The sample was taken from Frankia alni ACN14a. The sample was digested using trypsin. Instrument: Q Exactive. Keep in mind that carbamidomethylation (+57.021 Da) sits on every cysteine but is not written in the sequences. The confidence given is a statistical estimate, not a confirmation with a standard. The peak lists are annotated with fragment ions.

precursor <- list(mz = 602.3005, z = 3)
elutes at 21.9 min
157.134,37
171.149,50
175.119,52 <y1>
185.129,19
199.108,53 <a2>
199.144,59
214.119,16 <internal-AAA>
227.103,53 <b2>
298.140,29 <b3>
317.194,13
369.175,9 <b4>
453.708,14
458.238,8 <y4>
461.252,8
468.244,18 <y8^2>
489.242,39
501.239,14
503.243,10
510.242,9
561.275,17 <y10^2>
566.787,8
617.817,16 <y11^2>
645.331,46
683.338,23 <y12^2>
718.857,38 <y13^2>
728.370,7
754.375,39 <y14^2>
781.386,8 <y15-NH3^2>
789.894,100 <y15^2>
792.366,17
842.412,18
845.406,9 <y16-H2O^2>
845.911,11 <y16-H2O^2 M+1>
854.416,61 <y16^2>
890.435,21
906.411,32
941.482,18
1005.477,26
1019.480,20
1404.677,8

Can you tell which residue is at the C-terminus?
R (arginine).

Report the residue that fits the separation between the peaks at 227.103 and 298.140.
The gap equals 71.037 and corresponds to alanine (A), which has a residue mass of 71.037.

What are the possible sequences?
PEAAAMLGEPSRHPADR
Confidence in the match: 0.90
Not ruled out: none
Apparently also in the isolation window: VVVNM(+15.99)GVGDAAR (2+), giving 199.14 b2 | 317.19 y3 | 489.24 y5 | 645.33 y7 | 792.37 y8 | 906.41 y9 | 1005.48 y10